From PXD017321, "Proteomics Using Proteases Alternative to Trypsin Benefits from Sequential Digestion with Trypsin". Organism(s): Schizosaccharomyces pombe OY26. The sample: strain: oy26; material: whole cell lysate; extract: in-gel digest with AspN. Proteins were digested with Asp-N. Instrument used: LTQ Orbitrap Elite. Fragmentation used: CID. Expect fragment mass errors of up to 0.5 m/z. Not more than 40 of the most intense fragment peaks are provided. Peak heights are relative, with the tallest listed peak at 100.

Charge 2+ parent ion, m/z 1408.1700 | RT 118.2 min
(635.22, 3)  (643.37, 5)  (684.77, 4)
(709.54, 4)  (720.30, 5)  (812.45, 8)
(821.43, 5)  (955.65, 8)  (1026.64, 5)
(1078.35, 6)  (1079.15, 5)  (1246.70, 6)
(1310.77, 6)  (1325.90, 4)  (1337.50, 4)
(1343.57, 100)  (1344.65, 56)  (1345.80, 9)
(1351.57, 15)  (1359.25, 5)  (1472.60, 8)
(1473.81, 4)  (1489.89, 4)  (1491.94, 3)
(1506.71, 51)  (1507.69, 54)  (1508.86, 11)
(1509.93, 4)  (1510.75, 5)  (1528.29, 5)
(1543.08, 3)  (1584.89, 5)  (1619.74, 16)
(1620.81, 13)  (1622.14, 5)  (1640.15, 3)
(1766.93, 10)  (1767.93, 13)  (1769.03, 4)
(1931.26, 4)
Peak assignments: 709.54: y5; 955.65: y7; 1026.64: y8; 1246.70: y10; 1343.57: y11; 1506.71: y12; 1619.74: y13; 1766.93: y14; 1078.35: y17(2+); 1472.60: b12; 1489.89: y12-17; 643.37: b6-18; 1344.65: y11 isotope; 1507.69: y12 isotope; 1620.81: y13 isotope; 1767.93: y14 isotope
Likeliest peptide: DLMETAKPYFIYPGYAFVC(+57.02)YPNR, 90%
Mods: carbamidomethylation on C19
Theoretical neutral mass: 2814.3186 Da
Mass error: +2.4 ppm
Share of listed intensity explained: 74%
Bonds covered: 9 of 22
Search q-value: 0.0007
Protein: Saccharopine dehydrogenase [NADP(+), L-glutamate-forming] (lys9, O59711)
Species: Schizosaccharomyces pombe
Precursor neutral mass: 2814.325 Da